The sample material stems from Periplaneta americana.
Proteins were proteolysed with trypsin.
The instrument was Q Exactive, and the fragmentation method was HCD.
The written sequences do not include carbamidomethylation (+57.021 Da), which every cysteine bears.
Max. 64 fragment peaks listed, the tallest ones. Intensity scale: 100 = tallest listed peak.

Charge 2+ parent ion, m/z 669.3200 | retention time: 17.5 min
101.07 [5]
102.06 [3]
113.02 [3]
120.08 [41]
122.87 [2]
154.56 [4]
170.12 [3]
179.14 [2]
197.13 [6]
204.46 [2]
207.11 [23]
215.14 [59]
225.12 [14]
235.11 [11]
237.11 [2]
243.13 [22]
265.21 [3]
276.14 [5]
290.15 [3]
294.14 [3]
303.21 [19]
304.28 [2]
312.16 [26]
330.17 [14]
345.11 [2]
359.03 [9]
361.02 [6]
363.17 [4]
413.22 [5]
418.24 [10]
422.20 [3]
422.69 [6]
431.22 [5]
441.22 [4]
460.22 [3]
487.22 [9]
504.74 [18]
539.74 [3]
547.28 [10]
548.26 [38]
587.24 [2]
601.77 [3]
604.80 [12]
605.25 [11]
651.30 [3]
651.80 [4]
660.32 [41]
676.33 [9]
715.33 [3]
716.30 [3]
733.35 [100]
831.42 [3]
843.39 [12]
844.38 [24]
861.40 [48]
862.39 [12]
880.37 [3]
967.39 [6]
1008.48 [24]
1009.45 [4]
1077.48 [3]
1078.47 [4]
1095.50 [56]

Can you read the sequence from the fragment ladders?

Given a precursor m/z of 669.3200 and a charge of 2+, the neutral mass equals 1336.625 Da.

Take water plus a proton (19.018) as the start and read the y series from the C-terminus:
y2 303.21: +284.19 = a gap, perhaps K + R
y3 418.24: +115.03 = D
y4 547.28: +129.04 = E
y5 676.33: +129.05 = E
y6 733.35: +57.02 = G
y7 861.40: +128.05 = Q
y8 1008.48: +147.08 = F
y9 1095.50: +87.02 = S
Step from the final y ion to the whole peptide (MH+): 242.13 = a gap, perhaps E + L/I, or K + N

b series read N-terminus first; origin at a proton (1.007):
b2 243.13: +242.12 = a gap, perhaps E + L/I, or K + N
b3 330.17: +87.04 = S

These singly charged ions give only part of the sequence: (242.12 Da)SFQGEED(284.19 Da).

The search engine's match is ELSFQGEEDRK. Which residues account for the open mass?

- EL: calculated 242.127, observed 242.12
- RK: calculated 284.196, observed 284.19
Total: 1336.626 Da calculated, 1336.625 Da from the precursor.

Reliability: near certain
Fragment assignments: 101.07 is immonium Q | 102.06 is a1 | 120.08 is immonium F | 207.11 is int(SF-CO) | 215.14 is a2 | 225.12 is b2-H2O | 235.11 is int(SF) | 243.13 is b2 | 276.14 is int(FQ) | 303.21 is y2 | 312.16 is b3-H2O | 330.17 is b3 | 363.17 is int(SFQ) | 418.24 is y3 | 422.20 is y7-H2O++ | 422.69 is y7-NH3++ | 504.74 is y8++ | 539.74 is y9-NH3++ | 547.28 is y4 | 548.26 is y9++ | 604.80 is y10++ | 660.32 is parent-H2O++ | 676.33 is y5 | 733.35 is y6 | 843.39 is y7-H2O | 844.38 is y7-NH3 | 861.40 is y7 | 1008.48 is y8 | 1077.48 is y9-H2O | 1078.47 is y9-NH3 | 1095.50 is y9